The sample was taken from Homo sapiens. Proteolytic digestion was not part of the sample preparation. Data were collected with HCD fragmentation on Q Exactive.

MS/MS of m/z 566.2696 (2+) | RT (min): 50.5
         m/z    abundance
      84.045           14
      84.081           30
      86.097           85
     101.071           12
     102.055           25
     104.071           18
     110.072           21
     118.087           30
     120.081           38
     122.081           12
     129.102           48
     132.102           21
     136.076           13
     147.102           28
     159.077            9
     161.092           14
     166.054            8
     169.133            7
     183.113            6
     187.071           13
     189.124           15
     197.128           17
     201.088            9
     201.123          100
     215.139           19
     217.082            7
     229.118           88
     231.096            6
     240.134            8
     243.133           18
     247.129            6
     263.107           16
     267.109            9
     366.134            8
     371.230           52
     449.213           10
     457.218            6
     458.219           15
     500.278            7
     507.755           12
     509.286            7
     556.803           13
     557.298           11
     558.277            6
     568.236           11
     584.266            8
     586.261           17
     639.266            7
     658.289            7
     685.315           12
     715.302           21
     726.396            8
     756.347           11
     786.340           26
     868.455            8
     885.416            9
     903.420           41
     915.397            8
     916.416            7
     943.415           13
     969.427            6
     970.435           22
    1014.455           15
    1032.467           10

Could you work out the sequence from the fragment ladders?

For the precursor at m/z 566.2696 in charge state 2+, the neutral mass is 1130.525 Da.

y series, read from the C-terminus, starting from water plus a proton (19.018):
y1 118.087: +99.069 = V
y2 189.124: +71.037 = A
y? 584.266: +395.142 = a gap (residues unknown)
y? 685.315: +101.049 = T
y? 756.347: +71.032 = A
y? 903.420: +147.073 = F
y? 1032.467: +129.047 = E
End of the y ladder to MH+: 99.06 = V

With a proton (1.007) as the starting point, the b ladder from the N-terminus reads:
b2 229.118: +228.111 = a gap that may be D + L/I, or E + V, or M + P (this step gives no order)
b? 943.415: +714.297 = a gap (residues unknown)
b? 1014.455: +71.040 = A
Subtracting water and the last b ion from MH+: 99.07 = V

Together the steps give VEFAT<gap 395.142>AV, with each open stretch written as its mass.

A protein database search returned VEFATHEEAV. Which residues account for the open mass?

395.142 = HEE (calculated 395.144)
Total: 1130.524 Da calculated, 1130.525 Da from the precursor.

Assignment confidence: high, 99%
Labelled peaks:
ion	m/z
imm E-H2O	84.045
imm E	102.055
imm H	110.072
y_1+	118.087
imm F	120.081
y_2+	189.124
a_2+	201.123
b_2+	229.118
internal FATH	457.218
y_5+	584.266
y_6+	685.315
y_7+	756.347
y_8-H2O+	885.416
y_8+	903.420
b_8+	943.415
b_9+	1014.455
y_9+	1032.467